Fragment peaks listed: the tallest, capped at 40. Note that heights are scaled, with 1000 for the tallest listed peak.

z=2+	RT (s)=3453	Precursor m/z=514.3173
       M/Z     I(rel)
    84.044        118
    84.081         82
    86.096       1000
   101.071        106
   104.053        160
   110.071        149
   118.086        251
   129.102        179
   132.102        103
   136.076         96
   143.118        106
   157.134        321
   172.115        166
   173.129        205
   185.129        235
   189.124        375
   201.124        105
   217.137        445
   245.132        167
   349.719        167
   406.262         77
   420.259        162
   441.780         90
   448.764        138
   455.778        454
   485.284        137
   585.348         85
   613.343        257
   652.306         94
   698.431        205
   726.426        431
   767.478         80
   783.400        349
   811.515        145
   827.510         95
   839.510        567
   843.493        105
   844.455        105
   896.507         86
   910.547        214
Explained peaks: y1 +V = 118.086, y2 +A = 189.124, y7 = 827.510, b2 +SL = 201.124, b4 +QR = 485.284, b5 +Q = 613.343, b6 +I = 726.426, b7 +L = 839.510, b7 2+ = 420.259, b8 +A = 910.547, b8 2+ = 455.778, a2 = 173.129, a5 = 585.348, a6 = 698.431, a7 = 811.515, internal LA-CO = 157.134, internal LA = 185.129, Imm-Q-NH3 = 84.044, Imm-L/I = 86.096, Imm-Q = 101.071
Peptide matches:
1) SLQRQILAV	high
PTMs: none | Molecular formula: C45H82N14O13 | Precursor error: +1.4 ppm | Matched intensity: 65% | Backbone bonds with an ion: 6 of 8 | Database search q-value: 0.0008

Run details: Source species: Homo sapiens. Sample conditions: run type: fraction series; strain: SK-N-MC expressing HLA-A*02:01; material: cells; health: Ewing sarcoma; treatment: interferon gamma; dose: 100 IU/mL; time: 24 h; extract: HLA class I peptides (bb7.2 immunoprecipitation); fraction: 10. Digestion enzyme: none used. Fragment spectra were generated by HCD and measured on Orbitrap Fusion.